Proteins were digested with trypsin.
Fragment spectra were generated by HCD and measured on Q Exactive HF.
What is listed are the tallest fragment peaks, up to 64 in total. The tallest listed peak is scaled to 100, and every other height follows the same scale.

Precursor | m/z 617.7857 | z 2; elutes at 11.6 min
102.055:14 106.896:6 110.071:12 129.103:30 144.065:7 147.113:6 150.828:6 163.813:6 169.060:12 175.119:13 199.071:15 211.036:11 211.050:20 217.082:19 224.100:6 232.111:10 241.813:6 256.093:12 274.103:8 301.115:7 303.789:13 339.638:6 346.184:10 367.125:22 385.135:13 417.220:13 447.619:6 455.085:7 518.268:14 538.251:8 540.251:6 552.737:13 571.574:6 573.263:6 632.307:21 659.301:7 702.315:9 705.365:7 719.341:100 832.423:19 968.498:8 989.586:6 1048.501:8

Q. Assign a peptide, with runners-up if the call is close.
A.
1. EGSEISNTAGNR: confident

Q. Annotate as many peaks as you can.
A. [(719.341, "y(7)"), (632.307, "y(6)"), (832.423, "y(8)"), (217.082, "internal SE"), (199.071, "internal SE-H2O"), (518.268, "y(5)"), (102.055, "a(1)"), (417.220, "y(4)"), (385.135, "b(4)-H2O"), (175.119, "y(1)"), (169.060, "b(2)-H2O"), (256.093, "b(3)-H2O"), (346.184, "y(3)"), (702.315, "y(7)-NH3"), (1048.501, "y(10)"), (274.103, "b(3)")]

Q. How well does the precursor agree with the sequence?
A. Theory gives m/z 617.7866; the error is then -1.4 ppm.

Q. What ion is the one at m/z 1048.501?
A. m/z 1048.501 = y(10); the last 10 residues (SEISNTAGNR), charge 1+.

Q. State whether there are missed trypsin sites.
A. Missed sites: 0.

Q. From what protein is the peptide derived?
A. Dedicator of cytokinesis protein 7-like (LOC116301701, A0A6P8IJN2, Actinia tenebrosa), residues 958 to 969.